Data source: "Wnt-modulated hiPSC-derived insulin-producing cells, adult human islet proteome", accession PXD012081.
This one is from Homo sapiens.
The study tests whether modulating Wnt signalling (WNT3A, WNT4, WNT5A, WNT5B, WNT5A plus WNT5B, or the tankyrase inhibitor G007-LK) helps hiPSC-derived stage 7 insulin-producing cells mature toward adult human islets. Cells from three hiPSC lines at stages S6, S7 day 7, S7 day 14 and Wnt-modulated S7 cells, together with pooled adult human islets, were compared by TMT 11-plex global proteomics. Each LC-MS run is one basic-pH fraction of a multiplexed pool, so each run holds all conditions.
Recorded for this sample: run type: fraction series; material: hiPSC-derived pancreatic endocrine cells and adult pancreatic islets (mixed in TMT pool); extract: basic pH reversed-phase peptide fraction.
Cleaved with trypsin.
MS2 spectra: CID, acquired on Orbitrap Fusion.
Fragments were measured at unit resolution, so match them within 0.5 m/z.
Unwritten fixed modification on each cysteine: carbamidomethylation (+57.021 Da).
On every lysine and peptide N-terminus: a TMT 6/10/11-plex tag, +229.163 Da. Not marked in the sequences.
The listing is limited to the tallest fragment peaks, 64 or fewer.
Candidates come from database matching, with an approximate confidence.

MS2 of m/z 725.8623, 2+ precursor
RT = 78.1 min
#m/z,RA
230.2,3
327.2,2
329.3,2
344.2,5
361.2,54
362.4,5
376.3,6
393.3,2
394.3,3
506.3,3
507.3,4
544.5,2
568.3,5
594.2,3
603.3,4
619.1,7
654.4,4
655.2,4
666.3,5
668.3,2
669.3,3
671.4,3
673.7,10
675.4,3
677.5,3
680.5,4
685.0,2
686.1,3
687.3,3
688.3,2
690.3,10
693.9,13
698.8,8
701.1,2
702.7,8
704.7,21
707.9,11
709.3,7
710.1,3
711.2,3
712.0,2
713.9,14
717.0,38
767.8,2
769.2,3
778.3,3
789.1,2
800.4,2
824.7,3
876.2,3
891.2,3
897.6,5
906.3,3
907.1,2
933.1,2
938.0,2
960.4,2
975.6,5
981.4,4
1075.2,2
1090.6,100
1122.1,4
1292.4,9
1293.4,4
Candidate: VNCICVDWR
Reliability: 0.80
Next best: anything else (prob. 0.20)
Fragment ions: 329.3: b1, 344.2: y2-NH3, 361.2: y2, 362.4: y2+i, 603.3: b3, 717.0: parent-H2O^2, 975.6: b6, 1090.6: b7